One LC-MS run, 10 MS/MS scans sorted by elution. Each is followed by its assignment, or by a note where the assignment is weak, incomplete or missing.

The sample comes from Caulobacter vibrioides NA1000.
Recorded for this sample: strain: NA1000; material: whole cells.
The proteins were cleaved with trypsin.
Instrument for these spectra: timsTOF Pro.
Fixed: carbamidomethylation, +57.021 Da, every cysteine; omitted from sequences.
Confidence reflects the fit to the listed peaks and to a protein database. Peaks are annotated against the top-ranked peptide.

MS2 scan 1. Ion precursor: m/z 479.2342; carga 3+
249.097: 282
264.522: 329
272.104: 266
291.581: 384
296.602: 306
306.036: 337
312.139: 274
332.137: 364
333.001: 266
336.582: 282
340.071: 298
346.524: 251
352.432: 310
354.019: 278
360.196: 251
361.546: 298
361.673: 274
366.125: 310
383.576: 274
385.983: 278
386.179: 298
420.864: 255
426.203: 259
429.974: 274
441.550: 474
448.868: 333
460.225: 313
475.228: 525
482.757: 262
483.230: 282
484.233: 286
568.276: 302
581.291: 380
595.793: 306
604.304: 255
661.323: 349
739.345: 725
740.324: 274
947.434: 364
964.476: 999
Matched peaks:
- y3 +ANR, 360.196
- y4 +N[Deamidated], 475.228
- y8(2+), 483.230
- y11(2+) +GGK, 604.304
- y12(2+) +N, 661.323
- y13(3+) +G, 460.225
- b7, 568.276
- y11-NH3(2+), 595.793
Rank 1: GGNGGKPQQHN[Deamidated]ANR
ID confidence: 0.25
Alternative assignments: GGN[Deamidated]GGKPQQHNANR (prob. 0.10)
Neutral mass: 1434.681 Da

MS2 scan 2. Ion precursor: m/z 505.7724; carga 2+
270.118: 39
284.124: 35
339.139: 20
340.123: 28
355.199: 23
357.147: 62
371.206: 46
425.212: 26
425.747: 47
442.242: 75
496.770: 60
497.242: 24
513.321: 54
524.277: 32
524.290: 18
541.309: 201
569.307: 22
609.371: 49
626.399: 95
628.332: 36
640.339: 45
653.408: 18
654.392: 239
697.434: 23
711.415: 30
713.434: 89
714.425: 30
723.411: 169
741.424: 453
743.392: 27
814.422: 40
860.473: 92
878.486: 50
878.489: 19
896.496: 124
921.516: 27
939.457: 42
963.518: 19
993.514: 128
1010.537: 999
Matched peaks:
- y2 +HN, 270.118
- y3 +S, 357.147
- y5 +VI, 569.307
- y6 +A, 640.339
- b3 +RVD, 371.206
- b4 +A, 442.242
- b5 +V, 541.309
- b6 +I, 654.392
- b7 +S, 741.424
- b8 +H, 878.486
- y3-H2O, 339.139
- y3-NH3, 340.123
- b4-NH3, 425.212
- b5-NH3, 524.277
- b7-H2O, 723.411
- b8-H2O, 860.473
- a6, 626.399
- a7, 713.434
- prec-H2O(2+), 496.770
- prec, 1010.537
Rank 1: RVDAVISHN
ID confidence: 0.99
Alternative assignments: n/a
PTMs: none
Calculated monoisotopic mass: 1009.5305 Da
Precursor mass error: -0.2 ppm
Protein: Host cell attachment protein (CCNA_02604, A0A0H3CAZ2)
Protein's organism: Caulobacter vibrioides
Neutral mass: 1009.530 Da

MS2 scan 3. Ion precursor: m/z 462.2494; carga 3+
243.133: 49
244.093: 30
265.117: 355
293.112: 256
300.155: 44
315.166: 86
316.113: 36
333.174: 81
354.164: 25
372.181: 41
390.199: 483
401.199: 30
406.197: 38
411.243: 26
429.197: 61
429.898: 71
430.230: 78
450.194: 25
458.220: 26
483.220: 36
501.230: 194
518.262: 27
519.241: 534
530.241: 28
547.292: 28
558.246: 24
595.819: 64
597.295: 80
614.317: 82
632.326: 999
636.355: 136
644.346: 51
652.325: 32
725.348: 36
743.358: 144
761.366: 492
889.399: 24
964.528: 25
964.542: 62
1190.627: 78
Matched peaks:
- y3 +HVR, 411.243
- y5 +PQ, 636.355
- y8 +AEK, 964.528
- y9(2+) +E, 547.292
- y10 +P, 1190.627
- y10(2+), 595.819
- y11(2+) +P, 644.346
- y11(3+), 429.898
- b11-NH3(2+), 597.295
- y11(3+)+i, 430.230
Rank 1: PPPEAEKPQHVR
ID confidence: 0.90
Alternative assignments: n/a
PTMs: none
Calculated monoisotopic mass: 1383.7259 Da
Precursor mass error: +0.3 ppm
Protein: Iron-sulfur cluster carrier protein (CCNA_02180, A0A0H3CBE0)
Protein's organism: Caulobacter vibrioides
Neutral mass: 1383.726 Da

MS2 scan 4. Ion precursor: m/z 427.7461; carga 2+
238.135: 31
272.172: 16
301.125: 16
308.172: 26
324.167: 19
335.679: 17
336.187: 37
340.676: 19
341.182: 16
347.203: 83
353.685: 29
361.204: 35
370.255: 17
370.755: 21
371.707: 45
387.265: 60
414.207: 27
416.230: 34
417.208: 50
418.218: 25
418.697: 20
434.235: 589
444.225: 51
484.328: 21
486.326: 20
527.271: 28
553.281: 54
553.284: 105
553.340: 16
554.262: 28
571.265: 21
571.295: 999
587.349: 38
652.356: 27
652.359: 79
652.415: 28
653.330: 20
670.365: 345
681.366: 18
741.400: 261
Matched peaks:
- y3 +TAR, 347.203
- y4 +S, 434.235
- y5 +H, 571.295
- y6 +V, 670.365
- y7 +A, 741.400
- y4-NH3, 417.208
- y5-H2O, 553.284
- y5-NH3, 554.262
- y6-H2O, 652.356
- y6-NH3, 653.330
- int(AVH), 308.172
- int(VHS), 324.167
Rank 1: IAVHSTAR
ID confidence: 0.99
Alternative assignments: n/a
PTMs: none
Calculated monoisotopic mass: 853.4770 Da
Precursor mass error: +0.8 ppm
Protein: Glutamate dehydrogenase/leucine dehydrogenase (CCNA_02164, A0A0H3CBC2)
Protein's organism: Caulobacter vibrioides
Neutral mass: 853.478 Da

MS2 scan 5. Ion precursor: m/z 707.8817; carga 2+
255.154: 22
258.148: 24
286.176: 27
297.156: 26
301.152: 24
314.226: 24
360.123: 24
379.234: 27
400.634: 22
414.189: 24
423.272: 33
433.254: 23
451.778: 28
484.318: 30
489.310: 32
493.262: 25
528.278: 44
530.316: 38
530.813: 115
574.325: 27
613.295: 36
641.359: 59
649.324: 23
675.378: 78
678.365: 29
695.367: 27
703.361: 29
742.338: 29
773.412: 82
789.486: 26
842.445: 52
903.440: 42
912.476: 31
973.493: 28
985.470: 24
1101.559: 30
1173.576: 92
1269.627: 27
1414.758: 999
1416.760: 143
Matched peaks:
- y6, 574.325
- y7 +Q[Deamidated], 703.361
- y9 +EA, 903.440
- y12 +AQA, 1173.576
- b6, 641.359
- b9 +AQ[Deamidated]A, 912.476
- y13-NH3, 1269.627
- b4-H2O, 423.272
- b7-NH3, 695.367
- prec, 1414.758
Rank 1: KIAQAEAQ[Deamidated]AAADVK
ID confidence: 0.85
Alternative assignments: n/a
PTMs: deamidation on Q8
Calculated monoisotopic mass: 1413.7464 Da
Precursor mass error: +1.8 ppm
Protein: ATP synthase subunit b (atpF, Q9AB66)
Protein's organism: Caulobacter vibrioides
Neutral mass: 1413.749 Da

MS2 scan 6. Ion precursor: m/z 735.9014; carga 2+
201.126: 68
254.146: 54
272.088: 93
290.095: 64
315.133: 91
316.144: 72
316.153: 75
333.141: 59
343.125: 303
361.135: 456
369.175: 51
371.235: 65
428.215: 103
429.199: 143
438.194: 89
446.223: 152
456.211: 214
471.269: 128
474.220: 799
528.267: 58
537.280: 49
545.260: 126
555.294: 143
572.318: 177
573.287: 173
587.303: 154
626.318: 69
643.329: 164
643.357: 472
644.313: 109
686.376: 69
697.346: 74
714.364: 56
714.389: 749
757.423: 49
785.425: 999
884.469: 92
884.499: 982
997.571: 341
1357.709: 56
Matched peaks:
- y4, 471.269
- y5 +T, 572.318
- y6 +A, 643.357
- y7 +A, 714.389
- y8 +A, 785.425
- y9 +V, 884.499
- y10 +I, 997.571
- y14, 1357.709
- b2 +IS, 201.126
- b3 +D, 316.153
- b5 +SA, 474.220
- b6 +I, 587.303
- b7 +V, 686.376
- b8 +A, 757.423
- y5-NH3, 555.294
- y6-NH3, 626.318
- b5-H2O, 456.211
- int(SDSA), 361.135
Rank 1: ISDSAIVAAATLS[Dehydrated]NR
ID confidence: 0.80
Alternative assignments: n/a
Neutral mass: 1469.788 Da

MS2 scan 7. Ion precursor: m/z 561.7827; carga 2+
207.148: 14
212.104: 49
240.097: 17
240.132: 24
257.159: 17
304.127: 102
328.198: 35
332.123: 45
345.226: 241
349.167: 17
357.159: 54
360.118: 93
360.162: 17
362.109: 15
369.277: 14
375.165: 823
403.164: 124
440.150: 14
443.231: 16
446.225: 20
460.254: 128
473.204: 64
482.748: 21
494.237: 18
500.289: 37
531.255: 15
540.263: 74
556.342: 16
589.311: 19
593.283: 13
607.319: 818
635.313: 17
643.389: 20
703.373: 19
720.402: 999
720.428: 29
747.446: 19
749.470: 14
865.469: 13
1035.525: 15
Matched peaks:
- y3 +AVR, 345.226
- y4 +D, 460.254
- y5 +F, 607.319
- y6 +I, 720.402
- b3 +AD[Dehydrated]A, 240.097
- b4 +Y, 403.164
- y2-NH3, 257.159
- y3-NH3, 328.198
- y4-NH3, 443.231
- y5-H2O, 589.311
- y6-NH3, 703.373
- y7-H2O, 865.469
- a3, 212.104
- a4, 375.165
- int(D[Dehydrated]AY), 332.123
Rank 1: AD[Dehydrated]AYIFDAVR
ID confidence: 0.85
Alternative assignments: n/a
PTMs: dehydration on D2
Calculated monoisotopic mass: 1121.5506 Da
Precursor mass error: +0.3 ppm
Protein: 3-ketoacyl-CoA thiolase (CCNA_00075, A0A0H3C565)
Protein's organism: Caulobacter vibrioides
Neutral mass: 1121.551 Da

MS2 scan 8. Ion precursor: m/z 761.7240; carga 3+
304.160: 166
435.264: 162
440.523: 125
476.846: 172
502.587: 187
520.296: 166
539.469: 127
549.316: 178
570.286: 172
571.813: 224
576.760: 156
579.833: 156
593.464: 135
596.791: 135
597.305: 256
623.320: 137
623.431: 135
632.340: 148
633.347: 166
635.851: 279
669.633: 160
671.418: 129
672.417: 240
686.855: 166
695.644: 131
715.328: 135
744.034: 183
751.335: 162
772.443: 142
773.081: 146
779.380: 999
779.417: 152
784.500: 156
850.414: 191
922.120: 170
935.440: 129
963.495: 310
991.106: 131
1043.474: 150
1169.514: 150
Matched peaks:
- y2 +ER, 304.160
- y6, 632.340
- y7 +M[Oxidation], 779.380
- y8 +A, 850.414
- b6, 671.418
- b7 +I, 784.500
- y6+i, 633.347
- b6+i, 672.417
Rank 1: LPVVYVIENNQYAM[Oxidation]GTAVER with an M+1 precursor
ID confidence: 0.85
Alternative assignments: n/a
PTMs: oxidation on M14
Calculated monoisotopic mass: 2281.1413 Da
Protein: Pyruvate dehydrogenase E1 component subunit alpha (pdhA, A0A0H3C8U6)
Protein's organism: Caulobacter vibrioides
Neutral mass: 2282.150 Da (M+1 peak)

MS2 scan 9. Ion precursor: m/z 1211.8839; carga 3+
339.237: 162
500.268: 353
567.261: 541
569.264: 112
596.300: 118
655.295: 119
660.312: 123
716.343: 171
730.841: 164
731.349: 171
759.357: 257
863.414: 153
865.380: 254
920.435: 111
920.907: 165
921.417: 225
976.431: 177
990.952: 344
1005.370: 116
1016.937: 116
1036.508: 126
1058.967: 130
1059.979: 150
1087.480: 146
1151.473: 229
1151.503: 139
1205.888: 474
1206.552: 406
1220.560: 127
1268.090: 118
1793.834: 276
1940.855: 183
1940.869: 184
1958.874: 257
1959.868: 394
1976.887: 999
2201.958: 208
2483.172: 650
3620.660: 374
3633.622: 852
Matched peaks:
- y4, 567.261
- y7 +PNS, 865.380
- y10 +N[Deamidated]GN, 1151.473
- y13(2+) +PLV, 730.841
- y14(2+) +G, 759.357
- y16(2+) +CY, 920.907
- b5, 500.268
- b7 +DT, 716.343
- b8 +F, 863.414
- b9 +G, 920.435
- b13, 1206.552
- b18, 1793.834
- b24, 2483.172
- prec-H2O(3+), 1205.888
- prec, 3633.622
- int(PLVN[Deamidated]GN), 596.300
- y13(2+)+i, 731.349
- y16(2+)+i, 921.417
Rank 1: VTDAIDTFGGGTANLM[Oxidation]NVCYGPLVN[Deamidated]GNPNSPYCK
ID confidence: 0.75
Alternative assignments: VTDAIDTFGGGTANLM[Oxidation]NVCYGPLVNGN[Deamidated]PNSPYCK (prob. 0.10)
Protein: TonB-dependent receptor (CCNA_02910, A0A0H3CBS1)
Protein's organism: Caulobacter vibrioides
Neutral mass: 3632.630 Da

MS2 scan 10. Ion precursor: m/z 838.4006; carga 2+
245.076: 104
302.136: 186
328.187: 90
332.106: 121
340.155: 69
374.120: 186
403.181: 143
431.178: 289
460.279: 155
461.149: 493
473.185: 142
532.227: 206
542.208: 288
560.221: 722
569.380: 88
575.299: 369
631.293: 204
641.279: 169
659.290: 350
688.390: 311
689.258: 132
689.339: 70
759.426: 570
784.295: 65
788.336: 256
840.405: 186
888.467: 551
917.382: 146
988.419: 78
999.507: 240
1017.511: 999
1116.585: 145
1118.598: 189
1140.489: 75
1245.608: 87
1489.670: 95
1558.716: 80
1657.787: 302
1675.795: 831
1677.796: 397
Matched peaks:
- y4, 460.279
- y5 +D, 575.299
- y6 +L, 688.390
- y7 +A, 759.426
- y8 +E, 888.467
- y9 +Q[Deamidated], 1017.511
- y10 +V, 1116.585
- y11 +E, 1245.608
- y13 +DE, 1489.670
- b3 +VSD, 302.136
- b4 +E, 431.178
- b5 +E, 560.221
- b6 +V, 659.290
- b7 +Q[Deamidated], 788.336
- b8 +E, 917.382
- b9 +A, 988.419
- y9-H2O, 999.507
- y14-H2O, 1558.716
- b5-H2O, 542.208
- b6-H2O, 641.279
- a4, 403.181
- a5, 532.227
- a6, 631.293
- prec, 1675.795
- int(DE), 245.076
- int(DEE), 374.120
- int(SDEE), 461.149
Rank 1: VSDEEVQ[Deamidated]EALDELAK
ID confidence: 0.99
Alternative assignments: n/a
PTMs: deamidation on Q7
Calculated monoisotopic mass: 1674.7836 Da
Precursor mass error: +1.8 ppm
Protein: Trigger factor (tig, B8GX17)
Protein's organism: Caulobacter vibrioides
Neutral mass: 1674.787 Da